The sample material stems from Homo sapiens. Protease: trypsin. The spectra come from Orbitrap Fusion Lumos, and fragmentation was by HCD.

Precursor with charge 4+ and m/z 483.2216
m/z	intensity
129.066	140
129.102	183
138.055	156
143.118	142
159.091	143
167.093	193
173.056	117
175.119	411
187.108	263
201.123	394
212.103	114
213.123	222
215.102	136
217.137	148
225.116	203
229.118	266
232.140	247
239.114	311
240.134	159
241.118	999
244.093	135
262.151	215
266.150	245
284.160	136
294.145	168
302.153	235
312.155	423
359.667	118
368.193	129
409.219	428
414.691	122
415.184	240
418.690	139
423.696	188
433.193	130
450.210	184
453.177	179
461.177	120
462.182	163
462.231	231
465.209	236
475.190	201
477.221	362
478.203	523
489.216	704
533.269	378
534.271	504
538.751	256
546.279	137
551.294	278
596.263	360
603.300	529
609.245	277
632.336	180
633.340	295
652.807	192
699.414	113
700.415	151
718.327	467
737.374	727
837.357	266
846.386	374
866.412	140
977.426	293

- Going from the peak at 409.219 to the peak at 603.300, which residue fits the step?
  Observed 194.081, residue mass 194.080, matched to histidine (H) with carbamidomethylation.

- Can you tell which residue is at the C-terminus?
  That is arginine (R).

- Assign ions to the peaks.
  175.12 is y1, 187.11 is internal DV-CO, 201.12 is internal LD-CO, 215.10 is internal DV, 229.12 is internal LD, 239.11 is b2-H2O, 244.09 is internal QD, 262.15 is y2, 302.15 is y4²⁺, 359.67 is y5²⁺, 409.22 is y3, 414.69 is y6-H2O²⁺, 415.18 is y6-NH3²⁺, 418.69 is b7-H2O²⁺, 423.70 is y6²⁺, 478.20 is b4-NH3, 489.22 is y7²⁺, 538.75 is y8²⁺, 596.26 is y9²⁺, 603.30 is y4, 609.25 is b5-NH3, 652.81 is y10²⁺, 718.33 is y5, 837.36 is b7-NH3, 846.39 is y6, 977.43 is y7

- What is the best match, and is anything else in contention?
  QQTHMLDVMQDH(+57.02)FSR (highly likely, 90%)

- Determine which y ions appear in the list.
  y1, y2, y3, y4, y5, y6, y7, y8, y9 and y10.

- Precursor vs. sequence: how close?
  The m/z calculates to 483.2228, so the error is -2.5 ppm.

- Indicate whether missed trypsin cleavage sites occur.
  No missed sites.

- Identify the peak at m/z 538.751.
  m/z 538.751 is due to y8²⁺, that is, the last 8 residues (VMQDHFSR), charge 2+.